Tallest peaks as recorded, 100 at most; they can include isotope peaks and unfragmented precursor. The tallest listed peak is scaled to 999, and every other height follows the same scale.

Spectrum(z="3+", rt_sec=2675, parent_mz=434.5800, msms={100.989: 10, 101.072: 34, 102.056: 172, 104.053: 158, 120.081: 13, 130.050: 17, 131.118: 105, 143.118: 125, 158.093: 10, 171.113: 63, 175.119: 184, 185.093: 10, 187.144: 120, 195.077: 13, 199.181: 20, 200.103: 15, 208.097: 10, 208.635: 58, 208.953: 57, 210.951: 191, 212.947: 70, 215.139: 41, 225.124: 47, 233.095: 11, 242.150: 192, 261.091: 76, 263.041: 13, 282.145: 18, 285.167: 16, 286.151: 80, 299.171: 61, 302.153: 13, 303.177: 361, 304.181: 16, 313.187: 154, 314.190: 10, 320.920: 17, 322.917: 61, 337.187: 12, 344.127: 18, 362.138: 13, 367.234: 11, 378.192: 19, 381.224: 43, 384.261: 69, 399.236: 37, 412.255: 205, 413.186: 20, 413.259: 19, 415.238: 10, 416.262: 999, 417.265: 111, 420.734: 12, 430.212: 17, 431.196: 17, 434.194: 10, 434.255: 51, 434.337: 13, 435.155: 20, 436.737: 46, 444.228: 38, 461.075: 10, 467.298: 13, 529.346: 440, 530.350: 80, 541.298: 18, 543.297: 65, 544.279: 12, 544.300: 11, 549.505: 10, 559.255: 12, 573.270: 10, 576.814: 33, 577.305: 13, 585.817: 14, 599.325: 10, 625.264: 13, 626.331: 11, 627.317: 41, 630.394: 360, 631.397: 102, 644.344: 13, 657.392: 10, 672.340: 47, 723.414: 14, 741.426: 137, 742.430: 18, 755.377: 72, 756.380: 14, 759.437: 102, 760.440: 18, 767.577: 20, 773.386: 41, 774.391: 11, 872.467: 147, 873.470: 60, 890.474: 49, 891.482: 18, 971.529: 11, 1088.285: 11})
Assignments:
  175.119 y1 +R
  303.177 y2 +Q
  416.262 y3 +L
  208.635 y3(2+)
  529.346 y4 +L
  630.394 y5 +T
  759.437 y6 +E
  890.474 y7 +M
  242.150 b2 +LQ
  313.187 b3 +A
  412.255 b4 +V
  543.297 b5 +M
  672.340 b6 +E
  773.386 b7 +T
  158.093 y1-17
  285.167 y2-18
  286.151 y2-17
  399.236 y3-17
  741.426 y6-18
  872.467 y7-18
  436.737 y7-18(2+)
  971.529 y8-18
  585.817 y10-18(2+)
  225.124 b2-17
  755.377 b7-18
  384.261 a4
  644.344 a6
  143.118 int. AV-28
  171.113 int. AV
  187.144 int. TL-28
  200.103 int. QA
  215.139 int. TL
  233.095 int. ME-28
  261.091 int. ME
  299.171 int. QAV
  302.153 int. AVM
  344.127 int. MET-18
  362.138 int. MET
  430.212 int. QAVM
  431.196 int. AVME
  101.072 imm(Q)
  102.056 imm(E)
  104.053 imm(M)
  304.181 y2 M+1
  314.190 b3 M+1
  413.259 b4 M+1
  417.265 y3 M+1
  530.350 y4 M+1
  544.300 b5 M+1
  631.397 y5 M+1
  742.430 y6-18 M+1
  756.380 b7-18 M+1
  760.440 y6 M+1
  774.391 b7 M+1
  873.470 y7-18 M+1
  891.482 y7 M+1
Plausible peptides:
- LQAVMETLLQR	99%
Mods: none
Error: +0.7 ppm
Explained intensity: 82%
Backbone bonds with an ion: 9 of 10
Protein: AT-rich interactive domain-containing protein 3A (ARID3A, Q99856)
Protein positions: 3-13
Species: Homo sapiens
Precursor neutral mass: 1300.718 Da

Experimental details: The sample comes from Homo sapiens. The sample: strain: U2OS; material: cells; method: Q Exactive HF; fraction: F6. Protease: trypsin. Acquired with HCD fragmentation.